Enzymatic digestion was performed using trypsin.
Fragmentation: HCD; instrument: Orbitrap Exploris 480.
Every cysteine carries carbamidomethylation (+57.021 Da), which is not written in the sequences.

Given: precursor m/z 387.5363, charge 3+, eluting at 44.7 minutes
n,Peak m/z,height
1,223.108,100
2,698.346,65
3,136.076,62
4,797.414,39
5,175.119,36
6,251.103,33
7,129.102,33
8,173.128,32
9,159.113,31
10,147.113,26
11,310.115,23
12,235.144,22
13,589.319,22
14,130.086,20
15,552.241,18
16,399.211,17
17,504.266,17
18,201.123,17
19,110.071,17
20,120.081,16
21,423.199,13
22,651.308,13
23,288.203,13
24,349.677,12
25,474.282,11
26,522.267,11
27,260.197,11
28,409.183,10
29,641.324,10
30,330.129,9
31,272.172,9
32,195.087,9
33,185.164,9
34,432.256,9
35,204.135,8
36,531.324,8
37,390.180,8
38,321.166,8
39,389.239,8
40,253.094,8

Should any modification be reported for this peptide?
Nope.

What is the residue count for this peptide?
10 amino acid residues.

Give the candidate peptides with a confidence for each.
LSYVGHDLEK (confidence 0.98)

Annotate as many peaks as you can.
110.071 -> immonium H | 129.102 -> y1-H2O | 130.086 -> y1-NH3 | 136.076 -> immonium Y | 147.113 -> y1 | 173.128 -> a2 | 195.087 -> int(GH) | 201.123 -> b2 | 223.108 -> int(SY-CO) | 251.103 -> int(SY) | 253.094 -> int(HD) | 310.115 -> int(GHD) | 321.166 -> y5++ | 349.677 -> y6++ | 389.239 -> y3 | 399.211 -> y7++ | 409.183 -> int(VGHD) | 423.199 -> int(GHDL) | 504.266 -> y4 | 641.324 -> y5 | 698.346 -> y6 | 797.414 -> y7

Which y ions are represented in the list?
y1, y3, y4, y5, y6 and y7.

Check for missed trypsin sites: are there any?
No.

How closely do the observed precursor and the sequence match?
Calculated m/z 387.5364 implies an error of -0.2 ppm.

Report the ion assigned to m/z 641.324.
m/z 641.324 corresponds to y5, i.e. the last 5 residues (HDLEK), charge 1+.